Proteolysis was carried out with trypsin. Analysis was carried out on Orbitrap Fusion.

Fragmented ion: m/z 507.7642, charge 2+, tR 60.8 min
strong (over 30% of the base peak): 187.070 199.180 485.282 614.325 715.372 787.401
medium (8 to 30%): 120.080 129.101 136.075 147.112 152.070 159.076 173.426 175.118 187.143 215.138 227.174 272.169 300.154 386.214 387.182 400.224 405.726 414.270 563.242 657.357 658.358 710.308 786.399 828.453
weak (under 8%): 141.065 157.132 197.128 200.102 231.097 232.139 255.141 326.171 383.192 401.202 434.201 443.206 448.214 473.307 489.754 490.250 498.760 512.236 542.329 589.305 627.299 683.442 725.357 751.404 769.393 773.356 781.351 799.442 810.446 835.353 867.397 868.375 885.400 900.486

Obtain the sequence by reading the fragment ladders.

The precursor sits at m/z 507.7642 with charge 2+, so the neutral mass is 1013.514 Da.

y series, read from the C-terminus, beginning at water plus a proton (19.018):
y1 175.118: +156.100 = R
y2 272.169: +97.051 = P
y3 386.214: +114.045 = N
y4 485.282: +99.068 = V
y5 614.325: +129.043 = E
y6 715.372: +101.047 = T
y7 828.453: +113.081 = L/I
How far from the last y ion to MH+? 186.07 = perhaps W, or A + D, or E + G (order unknown)

With a proton (1.007) as the starting point, the b ladder from the N-terminus reads:
b(n) 187.070: +186.063 = perhaps W, or A + D, or E + G (order unknown)
b(n) 300.154: +113.084 = L/I
b(n) 401.202: +101.048 = T

Sequence with mass gaps: {186.063}LTEVNPR. L is written for L/I.

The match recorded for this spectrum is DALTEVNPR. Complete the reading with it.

186.063 = DA (calculated 186.064)
The peptide's calculated mass is 1013.514 Da.

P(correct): 99%
Identified fragments: 715.372: y6; 614.325: y5; 187.070: b2; 485.282: y4; 159.076: a2; 215.138: internal-LT; 386.214: y3; 828.453: y7; 405.726: y7-H2O++; 300.154: b3; 272.169: y2; 187.143: internal-LT-CO; 175.118: y1; 498.760: p-H2O++; 401.202: b4; 383.192: b4-H2O; 255.141: y2-NH3; 197.128: internal-LT-H2O; 810.446: y7-H2O; 512.236: b5-H2O; 231.097: internal-TE
Likely also present: LLEDGAPAVK (2+), giving 147.112: y1; 227.174: b2; 414.270: y4; 542.329: y6; 657.357: y7; 786.399: y8